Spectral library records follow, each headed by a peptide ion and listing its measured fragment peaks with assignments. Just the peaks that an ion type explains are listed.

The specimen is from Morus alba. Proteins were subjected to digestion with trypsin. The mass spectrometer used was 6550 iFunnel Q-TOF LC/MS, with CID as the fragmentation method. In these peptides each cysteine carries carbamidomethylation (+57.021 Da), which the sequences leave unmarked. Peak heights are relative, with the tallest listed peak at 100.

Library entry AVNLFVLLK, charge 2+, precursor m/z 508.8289
72.080 54 V immonium
73.082 11 V immonium iso1
86.096 15 L/I immonium
143.118 100 a2
171.113 42 b2
260.196 12 y2
285.156 8 b3
373.279 17 y3
423.780 10 y7^2
473.311 6 y8^2
619.418 26 y5
732.499 10 y6
829.513 10 y7-17
846.539 51 y7
Confidence: 99%

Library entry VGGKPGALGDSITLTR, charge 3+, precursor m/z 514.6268
70.065 7 P immonium
72.080 53 V immonium
86.094 100 L/I immonium
129.102 22 a2
175.119 13 y1
259.138 9 y2-17
389.246 9 y3
461.738 5 b11-17^2
470.241 17 b11^2
473.278 11 y4-17
490.295 43 y4
508.615 12 precursor-18^3
517.785 5 b12-18^2
526.792 8 b12^2
567.326 13 b7
603.380 10 y5
680.418 12 b8
690.415 14 y6
721.898 19 y15^2
844.453 9 y8-18
862.463 8 y8
939.487 11 b11
Confidence: 99%

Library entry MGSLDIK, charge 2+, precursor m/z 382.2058
86.096 10 L/I immonium
104.052 100 M immonium
129.102 6 y1-18
161.073 4 a2
189.068 4 b2
260.197 14 y2
276.101 3 b3
279.167 4 y5-18^2
358.199 6 y3-17
373.196 6 precursor-18^2
389.180 4 b4
575.340 11 y5
617.294 3 b6
632.358 37 y6
Confidence: 99%

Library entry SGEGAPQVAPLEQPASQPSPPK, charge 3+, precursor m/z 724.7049
70.065 49 P immonium
72.079 21 V immonium
101.070 94 Q immonium
102.053 20 E immonium
226.116 53 internal PQ
244.161 12 y2
274.100 19 b3
323.208 16 y3-18
325.185 24 internal PQV
340.187 28 internal PLE
341.215 57 y3
384.147 18 b5-18
396.222 39 internal APQV
402.163 41 b5
454.746 86 y9^2
499.214 13 b6
509.770 13 y10-18^2
525.299 32 y5
688.362 48 y13^2
708.321 29 b8-18
726.344 40 b8
740.391 14 y7
797.375 56 b9
885.971 28 y17^2
908.483 100 y9
1007.505 14 b11
1036.527 20 y10
1136.543 13 b12
1264.617 17 b13
Confidence: 99%